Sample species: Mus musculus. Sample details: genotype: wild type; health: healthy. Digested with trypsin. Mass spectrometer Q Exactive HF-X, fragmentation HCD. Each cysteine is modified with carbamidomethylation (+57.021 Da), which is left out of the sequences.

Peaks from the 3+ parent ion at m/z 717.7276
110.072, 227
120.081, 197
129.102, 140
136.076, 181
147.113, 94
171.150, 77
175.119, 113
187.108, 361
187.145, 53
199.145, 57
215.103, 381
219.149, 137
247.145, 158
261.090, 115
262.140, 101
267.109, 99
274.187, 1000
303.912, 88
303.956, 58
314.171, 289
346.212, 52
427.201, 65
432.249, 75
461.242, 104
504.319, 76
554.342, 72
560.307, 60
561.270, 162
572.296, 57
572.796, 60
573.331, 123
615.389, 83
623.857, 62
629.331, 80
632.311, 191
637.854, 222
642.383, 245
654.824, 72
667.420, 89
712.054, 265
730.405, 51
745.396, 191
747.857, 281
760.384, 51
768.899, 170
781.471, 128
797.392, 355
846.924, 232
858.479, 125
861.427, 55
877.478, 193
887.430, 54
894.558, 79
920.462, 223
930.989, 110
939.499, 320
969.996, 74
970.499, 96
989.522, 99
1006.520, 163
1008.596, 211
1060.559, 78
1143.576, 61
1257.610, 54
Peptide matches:
* RVINAININHEFDLLDVR: near certain, 99%
Elemental formula: C95H155N29O28
Calculated mass: 2150.1596 Da
Mass error: +0.6 ppm
Intensity explained: 46%
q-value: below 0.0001
Protein: Beta-1,4-mannosyl-glycoprotein 4-beta-N-acetylglucosaminyltransferase (Mgat3, Q10470)
Protein's organism: Mus musculus
Precursor neutral mass: 2150.161 Da
Residues whose order the peaks leave open: R1-A5, L14-D16
Explained peaks: 110.07 imm. H | 120.08 b2-17^2+ | 175.12 y1 | 267.11 int(HE) | 274.19 y2 | 554.34 b5 | 572.30 y9^2+ | 572.80 y9^2+ isotope | 573.33 b10^2+ | 615.39 y5 | 629.33 b11-17^2+ | 637.85 b11^2+ | 667.42 b6 | 712.05 parent-17^3+ | 730.41 y6 | 760.38 b13-17^2+ | 768.90 b13^2+ | 781.47 b7 | 877.48 y7 | 894.56 b8 | 930.99 b16-17^2+ | 939.50 b16^2+ | 989.52 y17-17^2+ | 1006.52 y8 | 1008.60 b9 | 1143.58 y9 | 1257.61 y10
Apparently also in the isolation window: DVVFVVGEGEDHDIPIGIDK (3+, m/z 718.37): 147.11 y1 | 215.10 b2 | 262.14 y2 | 314.17 b3 | 432.25 y4 | 461.24 b4 | 560.31 b5 | 642.38 y6